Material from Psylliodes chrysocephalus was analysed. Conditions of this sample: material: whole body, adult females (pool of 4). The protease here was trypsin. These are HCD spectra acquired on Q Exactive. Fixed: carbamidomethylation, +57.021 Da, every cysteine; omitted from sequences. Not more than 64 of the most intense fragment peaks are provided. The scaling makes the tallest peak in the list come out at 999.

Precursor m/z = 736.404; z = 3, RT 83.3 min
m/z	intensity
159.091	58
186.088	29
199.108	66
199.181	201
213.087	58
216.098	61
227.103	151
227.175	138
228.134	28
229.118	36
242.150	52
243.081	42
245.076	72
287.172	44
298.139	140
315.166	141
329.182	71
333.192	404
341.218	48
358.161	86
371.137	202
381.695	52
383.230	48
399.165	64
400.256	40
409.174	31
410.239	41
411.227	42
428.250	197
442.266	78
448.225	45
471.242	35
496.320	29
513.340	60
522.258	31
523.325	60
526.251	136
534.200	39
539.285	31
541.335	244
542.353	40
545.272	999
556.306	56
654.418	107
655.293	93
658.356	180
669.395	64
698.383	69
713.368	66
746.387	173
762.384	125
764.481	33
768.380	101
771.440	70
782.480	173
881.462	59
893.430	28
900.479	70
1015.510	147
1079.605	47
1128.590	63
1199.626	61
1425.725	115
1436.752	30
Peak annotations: y2 +WK at 333.192, y4 +PD at 545.272, y5 +I at 658.356, y6 +L at 771.440, y7 +E at 900.479, y8 +D at 1015.510, y9 +L at 1128.590, y10 +A at 1199.626, y12 +PE at 1425.725, y12^2+ at 713.368, b2 +IL at 227.175, b5 +SGA at 442.266, b6 +V at 541.335, b7 +I at 654.418, b8 +Q at 782.480, b11 +PEA at 1079.605, b14 +LDE at 1436.752, y3-17^2+ at 216.098, b6-18 at 523.325, a2 at 199.181, a6 at 513.340, internal-PE-28 at 199.108, internal-PD at 213.087, internal-PE at 227.103, internal-GAV at 228.134, internal-LD at 229.118, internal-IQ at 242.150, internal-DE at 245.076, internal-PEA at 298.139, internal-SGAV at 315.166, internal-LSGA at 329.182, internal-VIQ at 341.218, internal-LDE at 358.161, internal-PDW at 399.165, internal-LDEL at 471.242, internal-PEALD at 526.251, internal-PEALDE at 655.293, imm. W at 159.091
Putative peptide: ILSGAVIQPEALDELIPDWK
Posterior probability: 0.99
Next best: none
Molecular formula: C102H163N23O31; Organism: Psylliodes chrysocephalus; Observed mass: 2206.190 Da; Specificity: one end was not made by the enzyme; Order not fixed by the main ion series: S3-A5, P9-E10, P17-D18, W19-K20